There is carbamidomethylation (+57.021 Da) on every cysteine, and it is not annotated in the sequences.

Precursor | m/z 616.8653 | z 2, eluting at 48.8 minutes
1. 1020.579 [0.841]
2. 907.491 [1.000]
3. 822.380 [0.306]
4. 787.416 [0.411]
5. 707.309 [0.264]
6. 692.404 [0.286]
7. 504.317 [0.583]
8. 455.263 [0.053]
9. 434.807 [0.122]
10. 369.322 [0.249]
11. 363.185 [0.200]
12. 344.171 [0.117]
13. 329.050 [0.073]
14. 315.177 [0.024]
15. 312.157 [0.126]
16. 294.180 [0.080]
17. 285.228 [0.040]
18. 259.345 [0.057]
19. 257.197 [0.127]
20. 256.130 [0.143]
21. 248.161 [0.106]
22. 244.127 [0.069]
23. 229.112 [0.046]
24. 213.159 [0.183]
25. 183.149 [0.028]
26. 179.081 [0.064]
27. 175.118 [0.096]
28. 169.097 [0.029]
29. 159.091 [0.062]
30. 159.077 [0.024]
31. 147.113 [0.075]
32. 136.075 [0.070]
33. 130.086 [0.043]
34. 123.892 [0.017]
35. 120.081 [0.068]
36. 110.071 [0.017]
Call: LVITNTSPLFK (99%)
PTMs: none
Calculated monoisotopic mass: 1231.7176 Da
Precursor mass error: -1.3 ppm
Intensity explained: 52%
Bond coverage: 6 of 10
Protein's organism: Chlamydomonas reinhardtii
Explained peaks:
- 120.081: immonium F
- 130.086: y(1)-NH3
- 147.113: y(1)
- 213.159: b(2)
- 294.180: y(2)
- 504.317: y(4)
- 692.404: y(6)
- 907.491: y(8)
- 1020.579: y(9)

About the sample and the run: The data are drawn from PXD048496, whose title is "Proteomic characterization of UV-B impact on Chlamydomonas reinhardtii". The sample was prepared from Chlamydomonas reinhardtii. Sample details: material: cells, membrane-enriched pellet; treatment: control (UV-B blocked); time: 16 h; medium: High Salt Medium. Digestion was done with trypsin. Note that the instrument was Q Exactive HF.